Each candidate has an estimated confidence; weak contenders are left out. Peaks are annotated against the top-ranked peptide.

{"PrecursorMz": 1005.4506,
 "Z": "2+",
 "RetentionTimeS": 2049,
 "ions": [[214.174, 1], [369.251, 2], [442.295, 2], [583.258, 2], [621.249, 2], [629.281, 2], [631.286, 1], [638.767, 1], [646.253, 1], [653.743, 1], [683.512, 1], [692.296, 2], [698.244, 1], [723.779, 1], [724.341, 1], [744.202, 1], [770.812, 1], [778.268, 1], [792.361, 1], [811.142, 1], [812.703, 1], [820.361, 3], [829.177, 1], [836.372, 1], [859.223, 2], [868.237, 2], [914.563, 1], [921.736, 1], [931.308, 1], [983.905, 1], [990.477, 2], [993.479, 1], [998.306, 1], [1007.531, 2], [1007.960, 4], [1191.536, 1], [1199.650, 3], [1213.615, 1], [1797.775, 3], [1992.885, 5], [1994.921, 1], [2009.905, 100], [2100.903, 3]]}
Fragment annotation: b4 = 369.251, y5 = 692.296, y12^2 = 770.812, y6 = 820.361, y8 = 990.477, y15 = 1797.775, p = 2009.905
Best hit: IVGVTC(cam)ETC(cam)AVQDC(cam)LER - 0.90
PTMs: carbamidomethylation on C6, carbamidomethylation on C9 and carbamidomethylation on C14 | Calculated mass: 2008.9016 Da | Mass error: -7.5 ppm | Protein: HTH cro/C1-type domain-containing protein (SAMN05444388_101172, A0A1M5FYR8) | Location: 449-465 | Measured neutral mass: 2008.887 Da | Order not fixed by the main ion series: I1-V2, G3-V4, C6-C9, A10-V11, D13-R17

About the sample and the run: Source species: Flavobacterium johnsoniae. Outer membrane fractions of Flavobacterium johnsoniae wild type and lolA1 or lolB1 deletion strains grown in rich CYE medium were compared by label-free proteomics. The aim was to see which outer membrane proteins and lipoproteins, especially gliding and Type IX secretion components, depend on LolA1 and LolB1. Cleaved with trypsin. The instrument was timsTOF Pro.